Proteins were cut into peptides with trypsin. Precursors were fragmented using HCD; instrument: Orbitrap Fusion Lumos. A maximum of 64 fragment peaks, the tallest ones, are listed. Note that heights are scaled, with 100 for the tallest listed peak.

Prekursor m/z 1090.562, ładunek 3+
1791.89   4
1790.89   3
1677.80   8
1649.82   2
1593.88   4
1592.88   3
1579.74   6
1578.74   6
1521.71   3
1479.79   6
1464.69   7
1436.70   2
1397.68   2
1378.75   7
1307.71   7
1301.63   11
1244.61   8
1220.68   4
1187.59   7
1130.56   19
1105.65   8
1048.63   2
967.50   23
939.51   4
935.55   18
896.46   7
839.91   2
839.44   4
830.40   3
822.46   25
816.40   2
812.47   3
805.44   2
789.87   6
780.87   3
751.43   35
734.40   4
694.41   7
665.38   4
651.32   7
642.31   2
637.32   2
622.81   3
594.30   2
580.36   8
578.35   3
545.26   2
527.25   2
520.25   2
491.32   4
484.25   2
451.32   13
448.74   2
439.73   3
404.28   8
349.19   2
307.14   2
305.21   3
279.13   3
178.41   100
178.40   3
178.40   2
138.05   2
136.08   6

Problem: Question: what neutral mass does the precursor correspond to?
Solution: That works out to 3268.664 Da: (m/z − 1.00728) × 3.

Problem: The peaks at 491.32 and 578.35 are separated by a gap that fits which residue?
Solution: Peak-to-peak difference 87.03; matches serine (S), residue mass 87.03.

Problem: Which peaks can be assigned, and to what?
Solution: {"136.08": "imm Y", "305.21": "whole tag", "404.28": "b1+", "451.32": "y1+", "491.32": "b2+", "578.35": "b3+", "580.36": "y2+", "665.38": "b4+", "694.41": "y3+", "734.40": "b5-H2O+", "751.43": "y4+", "805.44": "y5-NH3+", "822.46": "y5+", "839.44": "b6+", "896.46": "b7+", "935.55": "y6+", "939.51": "a8+", "967.50": "b8+", "1048.63": "y7+", "1105.65": "y8+", "1130.56": "b9+", "1187.59": "b10+", "1220.68": "y9+", "1244.61": "b11+", "1301.63": "b12+", "1307.71": "y10+", "1378.75": "y11+", "1436.70": "a13+", "1464.69": "b13+", "1479.79": "y12+", "1521.71": "b14+", "1578.74": "b15+", "1579.74": "b15+ isotope", "1592.88": "y13+", "1593.88": "y13+ isotope", "1649.82": "a16+", "1677.80": "b16+", "1790.89": "b17+", "1791.89": "b17+ isotope"}

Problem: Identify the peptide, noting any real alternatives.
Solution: (tmtpro)-VSSSSSGAYGGGYGGVLTASDGLLAGNEK(tmtpro) [0.99]

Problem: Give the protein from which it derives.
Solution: Keratin, type I cytoskeletal 19 (KRT19, P08727), residues 53 to 81.